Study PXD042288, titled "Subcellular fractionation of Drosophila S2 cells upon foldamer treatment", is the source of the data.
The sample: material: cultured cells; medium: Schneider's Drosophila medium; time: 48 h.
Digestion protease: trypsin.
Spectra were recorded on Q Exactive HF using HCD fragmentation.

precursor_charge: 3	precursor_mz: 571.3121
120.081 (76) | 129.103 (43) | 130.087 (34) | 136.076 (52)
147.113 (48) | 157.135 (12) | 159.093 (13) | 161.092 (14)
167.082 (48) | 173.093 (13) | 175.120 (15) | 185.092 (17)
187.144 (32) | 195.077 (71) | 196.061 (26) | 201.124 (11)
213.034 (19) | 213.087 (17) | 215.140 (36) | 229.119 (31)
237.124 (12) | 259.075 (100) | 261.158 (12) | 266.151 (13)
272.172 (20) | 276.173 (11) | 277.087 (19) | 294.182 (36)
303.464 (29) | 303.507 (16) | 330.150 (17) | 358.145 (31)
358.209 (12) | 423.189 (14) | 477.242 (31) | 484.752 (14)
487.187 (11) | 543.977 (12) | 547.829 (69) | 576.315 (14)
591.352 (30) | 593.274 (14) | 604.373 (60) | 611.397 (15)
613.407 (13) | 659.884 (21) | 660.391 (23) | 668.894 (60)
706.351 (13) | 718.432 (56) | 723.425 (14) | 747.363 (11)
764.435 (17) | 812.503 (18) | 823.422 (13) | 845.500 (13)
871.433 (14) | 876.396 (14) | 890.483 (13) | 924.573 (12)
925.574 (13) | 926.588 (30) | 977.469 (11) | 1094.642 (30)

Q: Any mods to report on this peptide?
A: Yes, list oxidation on M2.

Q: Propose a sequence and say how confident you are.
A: EM[+15.9949]VELPLRHPSLFK, probability 0.99

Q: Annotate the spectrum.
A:
- 147.113: y1 +K
- 294.182: y2 +F
- 591.352: y5 +PSL
- 1094.642: y9
- 547.829: y9²⁺
- 604.373: y10²⁺ +L
- 668.894: y11²⁺ +E
- 718.432: y12²⁺ +V
- 277.087: b2 +EM[+15.9949]
- 129.103: y1-H2O
- 130.087: y1-NH3
- 276.173: y2-H2O
- 659.884: y11-H2O²⁺
- 213.087: b2-CH4SO
- 259.075: b2-H2O
- 358.145: b3-H2O
- 487.187: b4-H2O
- 167.082: internal PS-H2O
- 185.092: internal PS
- 201.124: internal SL
- 229.119: internal VE
- 120.081: imm(F)
- 660.391: y11-H2O²⁺ 13C

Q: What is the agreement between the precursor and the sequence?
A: Theoretical m/z = 571.3115, thus error = +1.0 ppm.